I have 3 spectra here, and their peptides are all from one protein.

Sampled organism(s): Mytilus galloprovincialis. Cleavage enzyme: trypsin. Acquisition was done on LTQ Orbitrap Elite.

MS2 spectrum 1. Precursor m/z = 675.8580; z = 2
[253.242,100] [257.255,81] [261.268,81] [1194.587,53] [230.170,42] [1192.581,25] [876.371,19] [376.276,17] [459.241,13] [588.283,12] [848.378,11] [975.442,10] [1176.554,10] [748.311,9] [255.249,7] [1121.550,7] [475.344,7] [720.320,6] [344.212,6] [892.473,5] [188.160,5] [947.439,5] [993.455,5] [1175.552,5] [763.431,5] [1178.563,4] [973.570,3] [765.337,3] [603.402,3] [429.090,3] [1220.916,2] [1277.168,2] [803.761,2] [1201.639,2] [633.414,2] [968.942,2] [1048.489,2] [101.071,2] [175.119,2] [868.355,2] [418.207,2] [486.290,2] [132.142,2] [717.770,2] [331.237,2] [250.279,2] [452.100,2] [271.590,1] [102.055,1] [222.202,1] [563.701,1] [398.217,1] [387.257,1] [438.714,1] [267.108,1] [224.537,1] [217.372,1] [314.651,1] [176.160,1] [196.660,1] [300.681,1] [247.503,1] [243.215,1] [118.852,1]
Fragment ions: 376.276 is y(1) +K[TMT6plex] | 475.344 is y(2) +V | 603.402 is y(3) +Q | 763.431 is y(4) +C[Carbamidomethyl] | 892.473 is y(5) +E | 344.212 is b(1) +[TMT6plex]-N | 459.241 is b(2) +D | 588.283 is b(3) +E | 748.311 is b(4) +C[Carbamidomethyl] | 876.371 is b(5) +Q | 975.442 is b(6) +V | 720.320 is a(4) | 848.378 is a(5) | 947.439 is a(6) | 101.071 is imm Q | 102.055 is imm E | 230.170 is whole tag
ID: [TMT6plex]-NDEC[Carbamidomethyl]QVK[TMT6plex] [99%]

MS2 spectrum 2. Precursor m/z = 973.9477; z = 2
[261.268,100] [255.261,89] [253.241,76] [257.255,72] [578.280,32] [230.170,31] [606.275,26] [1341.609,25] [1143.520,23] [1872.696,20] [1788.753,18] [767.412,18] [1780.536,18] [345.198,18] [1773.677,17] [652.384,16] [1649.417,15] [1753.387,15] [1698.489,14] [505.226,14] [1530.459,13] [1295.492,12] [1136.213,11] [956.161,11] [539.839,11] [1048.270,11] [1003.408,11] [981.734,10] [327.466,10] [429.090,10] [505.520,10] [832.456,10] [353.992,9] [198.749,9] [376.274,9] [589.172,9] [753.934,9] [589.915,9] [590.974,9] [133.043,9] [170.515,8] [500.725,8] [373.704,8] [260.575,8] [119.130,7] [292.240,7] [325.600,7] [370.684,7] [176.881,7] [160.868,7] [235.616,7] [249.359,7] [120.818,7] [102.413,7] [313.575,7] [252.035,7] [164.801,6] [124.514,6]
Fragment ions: 376.274 is y(1) +K[TMT6plex] | 652.384 is y(3) +EF | 767.412 is y(4) +D | 1143.520 is y(7) +C[Carbamidomethyl]SE | 1341.609 is y(9) +PT | 345.198 is b(1) +[TMT6plex]-D | 505.226 is b(2) +C[Carbamidomethyl] | 606.275 is b(3) +T | 1295.492 is b(9) | 578.280 is a(3) | 133.043 is imm C(cam) | 230.170 is whole tag
ID: [TMT6plex]-DC[Carbamidomethyl]TPTC[Carbamidomethyl]SEDEFK[TMT6plex] [99%]

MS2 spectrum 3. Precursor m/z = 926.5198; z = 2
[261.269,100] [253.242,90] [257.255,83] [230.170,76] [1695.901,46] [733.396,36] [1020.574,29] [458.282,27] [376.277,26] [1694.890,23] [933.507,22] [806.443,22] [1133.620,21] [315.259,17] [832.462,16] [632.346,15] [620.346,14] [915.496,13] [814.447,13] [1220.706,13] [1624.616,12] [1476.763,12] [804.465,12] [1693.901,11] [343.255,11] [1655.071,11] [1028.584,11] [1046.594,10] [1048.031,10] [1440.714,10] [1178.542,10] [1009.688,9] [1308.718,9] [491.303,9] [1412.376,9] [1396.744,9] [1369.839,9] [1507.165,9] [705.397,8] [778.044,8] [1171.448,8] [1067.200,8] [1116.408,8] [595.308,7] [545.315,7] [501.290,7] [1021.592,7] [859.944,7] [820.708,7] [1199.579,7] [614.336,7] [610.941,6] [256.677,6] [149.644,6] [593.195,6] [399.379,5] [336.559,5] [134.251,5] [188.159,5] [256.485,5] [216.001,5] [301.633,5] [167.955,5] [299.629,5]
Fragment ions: 376.277 is y(1) +K[TMT6plex] | 491.303 is y(2) +D | 620.346 is y(3) +E | 806.443 is y(5) +SV | 1020.574 is y(7) +TL | 1220.706 is y(9) +TV | 343.255 is b(1) +[TMT6plex]-I | 458.282 is b(2) +D | 545.315 is b(3) +S | 632.346 is b(4) +S | 733.396 is b(5) +T | 832.462 is b(6) +V | 933.507 is b(7) +T | 1046.594 is b(8) +L | 1133.620 is b(9) +S | 1476.763 is b(12) +VED | 614.336 is b(4)-H2O | 814.447 is b(6)-H2O | 915.496 is b(7)-H2O | 1028.584 is b(8)-H2O | 315.259 is a(1) | 705.397 is a(5) | 804.465 is a(6) | 230.170 is whole tag
ID: [TMT6plex]-IDSSTVTLSVEDK[TMT6plex] [99%]

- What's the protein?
  SCO-spondin (MGAL_10B040589, A0A8B6DPQ0).